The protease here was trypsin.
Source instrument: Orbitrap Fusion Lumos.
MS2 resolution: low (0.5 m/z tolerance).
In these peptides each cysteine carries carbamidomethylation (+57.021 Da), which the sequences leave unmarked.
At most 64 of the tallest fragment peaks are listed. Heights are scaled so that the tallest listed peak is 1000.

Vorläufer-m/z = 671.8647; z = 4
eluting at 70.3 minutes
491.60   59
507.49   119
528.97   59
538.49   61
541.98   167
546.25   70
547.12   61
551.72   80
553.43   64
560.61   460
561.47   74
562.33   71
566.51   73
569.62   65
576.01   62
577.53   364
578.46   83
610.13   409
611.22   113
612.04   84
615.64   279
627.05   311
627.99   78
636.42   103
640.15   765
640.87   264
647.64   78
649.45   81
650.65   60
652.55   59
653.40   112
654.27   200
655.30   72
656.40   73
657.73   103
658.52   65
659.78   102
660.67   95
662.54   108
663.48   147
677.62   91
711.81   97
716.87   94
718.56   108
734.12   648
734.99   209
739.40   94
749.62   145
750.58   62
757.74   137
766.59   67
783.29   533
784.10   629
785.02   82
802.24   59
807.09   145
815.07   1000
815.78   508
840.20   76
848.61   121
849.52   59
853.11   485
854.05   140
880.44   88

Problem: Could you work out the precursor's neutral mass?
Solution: M = (m/z − 1.00728) × 4 = 2683.430 Da.

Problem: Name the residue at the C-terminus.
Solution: R, that is, arginine.

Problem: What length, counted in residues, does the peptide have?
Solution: It contains 25 residues.

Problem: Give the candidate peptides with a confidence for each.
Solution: GANPVNPDKLLVITVATAETEGYRR - confident

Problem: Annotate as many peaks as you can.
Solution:
y15^3+ or b11^2+: 560.61
y10^2+: 577.53
b12^2+: 610.13
y11^2+: 627.05
y12^2+: 677.62
b14^2+: 716.87
y13^2+: 734.12
b15^2+: 766.59
y14^2+: 783.29
y22^3+: 815.07
y15^2+: 840.20

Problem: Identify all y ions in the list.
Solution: y10, y11, y12, y13, y14, y15 and y22.